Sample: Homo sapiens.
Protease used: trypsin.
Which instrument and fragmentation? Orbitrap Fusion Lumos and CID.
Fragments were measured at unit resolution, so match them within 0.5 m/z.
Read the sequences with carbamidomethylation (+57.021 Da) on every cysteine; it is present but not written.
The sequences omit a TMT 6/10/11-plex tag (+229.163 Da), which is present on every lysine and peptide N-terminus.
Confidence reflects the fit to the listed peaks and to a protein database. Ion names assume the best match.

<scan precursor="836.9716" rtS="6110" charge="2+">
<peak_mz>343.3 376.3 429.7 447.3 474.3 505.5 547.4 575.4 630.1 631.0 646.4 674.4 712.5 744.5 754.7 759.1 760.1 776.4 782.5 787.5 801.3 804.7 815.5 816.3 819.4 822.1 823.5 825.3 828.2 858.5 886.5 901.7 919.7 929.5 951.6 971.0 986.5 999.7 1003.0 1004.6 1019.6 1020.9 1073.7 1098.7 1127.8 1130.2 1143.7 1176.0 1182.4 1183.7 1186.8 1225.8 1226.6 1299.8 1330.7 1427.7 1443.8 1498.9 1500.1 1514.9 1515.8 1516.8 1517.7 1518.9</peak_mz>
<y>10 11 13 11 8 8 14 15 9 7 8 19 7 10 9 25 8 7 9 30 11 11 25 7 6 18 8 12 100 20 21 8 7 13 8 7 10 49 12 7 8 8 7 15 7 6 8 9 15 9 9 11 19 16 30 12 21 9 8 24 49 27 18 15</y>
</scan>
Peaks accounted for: 744.5 y7; 815.5 y8; 886.5 y9; 999.7 y10; 1098.7 y11; 447.3 b2; 575.4 b3; 674.4 b4; 787.5 b5; 858.5 b6; 929.5 b7; 986.5 b8; 1073.7 b9; 1186.8 b10; 1299.8 b11; 1427.7 b12; 1498.9 b13; 547.4 a3; 646.4 a4; 828.2 precursor-H2O++; 816.3 y8 isotope
Peptide call: GCQVLAAGSILQAR, near certain
Theoretical neutral mass: 1671.9293 Da
Bond coverage: 12 of 13
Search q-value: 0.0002
Taxon: Homo sapiens
Observed mass: 1671.929 Da